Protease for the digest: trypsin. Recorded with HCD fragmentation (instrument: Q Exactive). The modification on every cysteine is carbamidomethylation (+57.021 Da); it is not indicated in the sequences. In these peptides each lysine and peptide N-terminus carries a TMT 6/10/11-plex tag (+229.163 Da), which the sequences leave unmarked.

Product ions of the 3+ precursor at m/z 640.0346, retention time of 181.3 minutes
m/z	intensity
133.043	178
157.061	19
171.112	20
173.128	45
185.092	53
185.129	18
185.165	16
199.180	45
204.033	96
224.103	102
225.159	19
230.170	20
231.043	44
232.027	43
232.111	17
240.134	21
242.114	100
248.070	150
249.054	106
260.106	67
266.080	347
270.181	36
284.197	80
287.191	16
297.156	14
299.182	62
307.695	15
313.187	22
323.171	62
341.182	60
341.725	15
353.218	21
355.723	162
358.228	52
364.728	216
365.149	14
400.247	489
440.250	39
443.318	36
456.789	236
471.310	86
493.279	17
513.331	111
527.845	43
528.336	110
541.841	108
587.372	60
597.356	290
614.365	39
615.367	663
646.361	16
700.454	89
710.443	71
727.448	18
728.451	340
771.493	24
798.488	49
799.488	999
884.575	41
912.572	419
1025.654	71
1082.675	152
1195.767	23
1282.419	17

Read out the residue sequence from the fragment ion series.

Taking the precursor at m/z 640.0346 with its charge of 3+, we get a neutral mass of 1917.082 Da.

b ions, from the N-terminus, starting at a proton (1.007):
b1 287.191: +286.184 = G with the terminal +229.16
b2 358.228: +71.037 = A
b3 471.310: +113.082 = L/I
b4 528.336: +57.026 = G
b5 615.367: +87.031 = S
b6 728.451: +113.084 = L/I
b7 799.488: +71.037 = A
b8 912.572: +113.084 = L/I
b9 1025.654: +113.082 = L/I
b10 1082.675: +57.021 = G
b11 1195.767: +113.092 = L/I
Last b -> MH+ - H2O (whole peptide): 704.31 = an open gap

Partial sequence: GALGSLALLGL[704.31]. L stands for leucine or isoleucine, which have the same mass.

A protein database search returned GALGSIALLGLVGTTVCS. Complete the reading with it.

704.31 = VGTTVC(cam)S (calculated 704.316)
Its calculated mass is 1917.081 Da, and the precursor gives 1917.082.

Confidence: 99%
Peaks accounted for: {"133.043": "immonium C(cam)", "171.112": "LG internal", "185.129": "AL internal", "230.170": "whole tag", "232.111": "VC-CO internal", "248.070": "y2-H2O", "260.106": "VC internal", "266.080": "y2", "270.181": "GLV internal", "284.197": "LLG internal", "287.191": "b1", "358.228": "b2", "365.149": "y3", "443.318": "a3", "471.310": "b3", "528.336": "b4", "587.372": "a5", "597.356": "b5-H2O", "615.367": "b5", "700.454": "a6", "710.443": "b6-H2O", "728.451": "b6", "771.493": "a7", "799.488": "b7", "884.575": "a8", "912.572": "b8", "1025.654": "b9", "1082.675": "b10", "1195.767": "b11"}